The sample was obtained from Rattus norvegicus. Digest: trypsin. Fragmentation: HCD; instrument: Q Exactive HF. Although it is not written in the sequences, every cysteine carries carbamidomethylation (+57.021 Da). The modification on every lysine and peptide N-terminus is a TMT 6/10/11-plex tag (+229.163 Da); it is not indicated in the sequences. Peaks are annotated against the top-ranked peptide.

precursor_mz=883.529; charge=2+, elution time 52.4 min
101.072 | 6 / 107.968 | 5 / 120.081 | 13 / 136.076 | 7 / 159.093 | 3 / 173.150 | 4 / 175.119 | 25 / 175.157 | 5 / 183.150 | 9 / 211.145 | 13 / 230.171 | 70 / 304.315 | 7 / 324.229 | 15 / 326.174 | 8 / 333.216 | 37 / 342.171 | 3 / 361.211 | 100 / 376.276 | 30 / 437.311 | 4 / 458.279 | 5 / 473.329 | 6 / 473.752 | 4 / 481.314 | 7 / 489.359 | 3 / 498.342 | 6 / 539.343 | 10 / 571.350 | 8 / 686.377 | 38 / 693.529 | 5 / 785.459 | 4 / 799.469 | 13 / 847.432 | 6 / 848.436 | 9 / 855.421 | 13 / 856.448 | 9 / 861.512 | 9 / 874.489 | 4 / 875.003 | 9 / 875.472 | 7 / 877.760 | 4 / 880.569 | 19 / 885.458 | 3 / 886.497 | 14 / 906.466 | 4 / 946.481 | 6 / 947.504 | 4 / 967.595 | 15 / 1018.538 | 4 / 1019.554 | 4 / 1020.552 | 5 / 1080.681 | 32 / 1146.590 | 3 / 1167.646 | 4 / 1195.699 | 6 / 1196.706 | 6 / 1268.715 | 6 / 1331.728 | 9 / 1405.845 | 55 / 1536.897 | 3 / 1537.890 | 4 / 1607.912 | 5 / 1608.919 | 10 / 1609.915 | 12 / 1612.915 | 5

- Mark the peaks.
  y1 +R 175.119, y4 +PII 498.342, y8 880.569, y9 +S 967.595, y10 +L 1080.681, y11 +D 1195.699, y13 +PL 1405.845, b1 +M 361.211, b3 +PL 571.350, b4 +D 686.377, b5 +L 799.469, b6 +S 886.497, b10 1268.715, y4-17 481.314, a1 333.216, int(PL-28) 183.150, int(PL) 211.145, int(PII) 324.229, int(PLD) 326.174, cleaved tag 230.171, y11+i 1196.706

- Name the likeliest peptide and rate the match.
  MPLDLSPLATPIIR
Confidence: confident